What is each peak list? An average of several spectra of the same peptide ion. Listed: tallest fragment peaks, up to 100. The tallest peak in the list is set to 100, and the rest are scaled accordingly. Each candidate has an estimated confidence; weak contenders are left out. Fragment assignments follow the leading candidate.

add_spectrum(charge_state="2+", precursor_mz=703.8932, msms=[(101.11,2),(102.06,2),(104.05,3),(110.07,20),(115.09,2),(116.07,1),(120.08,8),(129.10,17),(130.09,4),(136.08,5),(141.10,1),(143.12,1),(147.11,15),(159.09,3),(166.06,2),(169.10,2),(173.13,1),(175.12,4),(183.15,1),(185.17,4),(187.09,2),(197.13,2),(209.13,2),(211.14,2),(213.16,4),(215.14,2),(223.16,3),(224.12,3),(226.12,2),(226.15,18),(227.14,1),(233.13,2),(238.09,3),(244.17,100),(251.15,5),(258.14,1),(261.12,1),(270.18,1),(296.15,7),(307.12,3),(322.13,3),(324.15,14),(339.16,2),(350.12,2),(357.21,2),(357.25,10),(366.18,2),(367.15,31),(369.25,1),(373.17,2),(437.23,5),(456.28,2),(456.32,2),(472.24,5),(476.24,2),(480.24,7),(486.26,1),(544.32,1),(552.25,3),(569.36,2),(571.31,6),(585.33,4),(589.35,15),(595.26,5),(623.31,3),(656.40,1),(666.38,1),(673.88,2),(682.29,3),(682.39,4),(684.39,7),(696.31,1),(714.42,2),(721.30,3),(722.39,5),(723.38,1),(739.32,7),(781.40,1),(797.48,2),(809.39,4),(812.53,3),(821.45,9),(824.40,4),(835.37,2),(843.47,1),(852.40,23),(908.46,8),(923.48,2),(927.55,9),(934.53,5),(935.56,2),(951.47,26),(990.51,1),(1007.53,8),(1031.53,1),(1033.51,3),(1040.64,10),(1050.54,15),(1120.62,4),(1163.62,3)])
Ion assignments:
y(1) +K	147.11
y(2) +P	244.17
y(3) +I	357.25
y(4) +V	456.32
y(8)	812.53
y(9) +D	927.55
y(10) +L	1040.64
y(11)^2 +H	589.35
b(2) +[Carbamyl]-WH	367.15
b(3) +L	480.24
b(4) +D	595.26
b(5) +S	682.29
b(6) +G	739.32
b(7) +L	852.40
b(8) +V	951.47
b(8)^2	476.24
b(9) +V	1050.54
b(10) +I	1163.62
y(1)-H2O	129.10
y(1)-NH3	130.09
y(2)-H2O	226.15
y(2)-NH3	227.14
b(6)-H2O	721.30
a(2)	339.16
a(7)	824.40
a(8)	923.48
internal IP-CO	183.15
internal LV-CO	185.17
internal IP	211.14
internal LV	213.16
internal HL-CO	223.16
internal HL	251.15
internal SGL	258.14
internal GLV	270.18
internal SGLV	357.21
internal HLD	366.18
internal GLVV	369.25
internal LDSG	373.17
imm. K	101.11
imm. H	110.07
imm. W	159.09
Potential peptides:
1. [Carbamyl]-WHLDSGLVVIPK	0.99
Modifications: carbamylation on the N-terminus; Theoretical neutral mass: 1405.7718 Da; Explained intensity: 68%; From protein: Methylglyoxal reductase DkgA (dkgA, Q46857); Residues: 220-231

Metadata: The sample comes from Escherichia coli. The peptide ions were fragmented by HCD.